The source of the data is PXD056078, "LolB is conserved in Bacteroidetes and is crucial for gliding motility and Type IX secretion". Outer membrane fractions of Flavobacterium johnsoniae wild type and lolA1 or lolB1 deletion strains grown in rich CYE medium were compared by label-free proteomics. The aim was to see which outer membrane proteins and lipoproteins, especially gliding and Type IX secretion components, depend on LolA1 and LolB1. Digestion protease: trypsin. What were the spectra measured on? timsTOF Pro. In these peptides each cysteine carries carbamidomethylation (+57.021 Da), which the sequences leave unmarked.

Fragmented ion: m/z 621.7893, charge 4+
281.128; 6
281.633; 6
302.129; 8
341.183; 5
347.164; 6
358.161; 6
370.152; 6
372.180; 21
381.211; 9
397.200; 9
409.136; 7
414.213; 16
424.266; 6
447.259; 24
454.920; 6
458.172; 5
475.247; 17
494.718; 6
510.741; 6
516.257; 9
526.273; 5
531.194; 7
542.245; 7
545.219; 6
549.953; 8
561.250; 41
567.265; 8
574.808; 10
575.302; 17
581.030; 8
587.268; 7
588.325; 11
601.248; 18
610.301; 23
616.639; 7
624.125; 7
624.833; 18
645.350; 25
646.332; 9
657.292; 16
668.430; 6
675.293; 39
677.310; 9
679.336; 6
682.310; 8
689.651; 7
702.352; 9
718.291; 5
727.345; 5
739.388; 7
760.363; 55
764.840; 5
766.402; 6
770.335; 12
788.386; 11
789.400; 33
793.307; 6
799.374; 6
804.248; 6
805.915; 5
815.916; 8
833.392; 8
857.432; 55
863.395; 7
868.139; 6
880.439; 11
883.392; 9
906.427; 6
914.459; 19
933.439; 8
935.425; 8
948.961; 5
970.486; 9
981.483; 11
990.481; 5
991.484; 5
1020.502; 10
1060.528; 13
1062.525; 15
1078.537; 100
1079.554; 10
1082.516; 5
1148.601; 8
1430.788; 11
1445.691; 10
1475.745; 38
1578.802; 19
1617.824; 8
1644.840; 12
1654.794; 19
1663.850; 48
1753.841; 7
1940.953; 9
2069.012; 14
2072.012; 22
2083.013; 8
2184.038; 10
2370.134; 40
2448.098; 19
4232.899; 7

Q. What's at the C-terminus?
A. R, that is, arginine.

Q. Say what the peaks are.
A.
- 475.247: y3 +YHR
- 588.325: y4 +I
- 645.350: y5 +G
- 760.363: y6 +D
- 857.432: y7 +P
- 1020.502: y8 +Y
- 510.741: y8²⁺
- 1148.601: y9 +K
- 1475.745: y12 +DLV
- 526.273: y13³⁺ +T
- 1663.850: y14 +S
- 2184.038: y18
- 2370.134: y19 +W
- 372.180: y6-NH3²⁺
- 414.213: int IYH

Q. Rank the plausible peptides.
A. GGWNDQYSTDLVKYPDGIYHR
Certainty: strong

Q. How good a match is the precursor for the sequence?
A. The m/z should be 621.7949 in theory, so the error is -9.0 ppm.

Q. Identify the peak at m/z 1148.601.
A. Identity of m/z 1148.601: y9 - the last 9 residues (KYPDGIYHR), charge 1+.

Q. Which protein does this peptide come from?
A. Iron complex outermembrane recepter protein (SAMN05444388_10520, A0A1M5NI94), residues 662 to 682.